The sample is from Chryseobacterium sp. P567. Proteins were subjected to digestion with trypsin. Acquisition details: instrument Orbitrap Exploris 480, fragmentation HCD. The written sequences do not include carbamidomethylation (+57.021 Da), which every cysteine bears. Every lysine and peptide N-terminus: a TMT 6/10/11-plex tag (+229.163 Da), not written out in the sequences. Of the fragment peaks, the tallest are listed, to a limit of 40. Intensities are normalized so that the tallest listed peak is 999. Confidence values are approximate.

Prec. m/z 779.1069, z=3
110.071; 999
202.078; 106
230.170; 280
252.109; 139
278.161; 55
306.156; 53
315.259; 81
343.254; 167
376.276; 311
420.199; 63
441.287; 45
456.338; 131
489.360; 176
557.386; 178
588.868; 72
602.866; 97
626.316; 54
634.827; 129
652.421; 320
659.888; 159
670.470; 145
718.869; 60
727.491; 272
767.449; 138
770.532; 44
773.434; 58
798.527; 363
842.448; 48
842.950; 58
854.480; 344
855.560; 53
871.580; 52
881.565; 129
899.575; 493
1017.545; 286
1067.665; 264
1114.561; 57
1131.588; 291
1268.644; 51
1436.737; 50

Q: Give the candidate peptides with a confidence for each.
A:
1) ILTLGATPAHNYSDYLK, probability 0.99

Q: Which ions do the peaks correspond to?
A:
110.071  immonium H
230.170  tag ion
252.109  HN internal
306.156  PAH internal
315.259  a1
343.254  b1
376.276  y1
420.199  PAHN internal
456.338  b2
489.360  y2
557.386  b3
602.866  b10++
626.316  y8-NH3++
634.827  y8++
652.421  y3
659.888  b11++
670.470  b4
718.869  y10++
727.491  b5
767.449  y4
770.532  a6
773.434  prec-NH3+++
798.527  b6
842.448  b14++
842.950  b14++ iso1
854.480  y5
871.580  a7
881.565  b7-H2O
899.575  b7
1017.545  y6
1067.665  b9
1114.561  y7-NH3
1131.588  y7
1268.644  y8
1436.737  y10

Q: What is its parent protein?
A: DNA starvation/stationary phase protection protein (EG352_17110, A0A1Z3W7A2, Chryseobacterium indologenes), residues 72 to 88 (shared; other genes: 3).

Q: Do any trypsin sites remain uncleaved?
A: Missed cleavages: none.